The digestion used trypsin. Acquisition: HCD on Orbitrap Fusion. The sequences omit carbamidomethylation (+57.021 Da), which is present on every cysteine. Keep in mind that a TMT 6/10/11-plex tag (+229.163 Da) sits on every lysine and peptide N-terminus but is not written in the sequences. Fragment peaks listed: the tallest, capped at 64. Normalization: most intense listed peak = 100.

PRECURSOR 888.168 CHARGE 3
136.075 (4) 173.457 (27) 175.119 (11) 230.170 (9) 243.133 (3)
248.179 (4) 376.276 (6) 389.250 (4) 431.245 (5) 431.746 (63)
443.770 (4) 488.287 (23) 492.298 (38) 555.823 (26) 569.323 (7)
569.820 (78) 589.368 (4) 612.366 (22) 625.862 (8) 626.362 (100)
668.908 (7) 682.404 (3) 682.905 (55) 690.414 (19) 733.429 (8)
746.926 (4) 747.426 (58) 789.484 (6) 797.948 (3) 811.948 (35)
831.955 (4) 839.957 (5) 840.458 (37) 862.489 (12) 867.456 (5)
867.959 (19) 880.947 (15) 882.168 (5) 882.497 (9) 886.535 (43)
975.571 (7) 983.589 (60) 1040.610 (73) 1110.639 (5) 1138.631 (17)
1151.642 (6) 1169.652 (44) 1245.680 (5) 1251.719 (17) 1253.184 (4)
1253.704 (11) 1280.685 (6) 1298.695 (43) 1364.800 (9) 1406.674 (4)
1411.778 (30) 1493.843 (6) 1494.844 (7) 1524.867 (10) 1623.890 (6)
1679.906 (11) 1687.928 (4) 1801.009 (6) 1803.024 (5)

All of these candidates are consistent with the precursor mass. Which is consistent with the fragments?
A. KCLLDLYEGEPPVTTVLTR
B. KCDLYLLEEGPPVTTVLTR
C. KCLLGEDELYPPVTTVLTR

Candidate B, KCDLYLLEEGPPVTTVLTR.

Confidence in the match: 99%
Marked peaks: 136.075 Y immonium, 175.119 y1, 230.170 cleaved tag, 243.133 int LE, 389.250 y3, 431.746 b3²⁺, 443.770 y8²⁺, 488.287 b4²⁺, 492.298 y9²⁺, 569.820 b5²⁺, 589.368 y5, 626.362 b6²⁺, 682.905 b7²⁺, 690.414 y6, 747.426 b8²⁺, 789.484 y7, 811.948 b9²⁺, 840.458 b10²⁺, 862.489 b3, 882.168 precursor-H2O³⁺, 882.497 precursor-NH3³⁺, 886.535 y8, 975.571 b4, 983.589 y9, 1040.610 y10, 1110.639 a5, 1138.631 b5, 1151.642 y11-H2O, 1169.652 y11, 1251.719 b6, 1280.685 y12-H2O, 1298.695 y12, 1364.800 b7, 1411.778 y13, 1493.843 b8, 1494.844 b8 M+1, 1524.867 y14, 1679.906 b10, 1687.928 y15, 1801.009 y16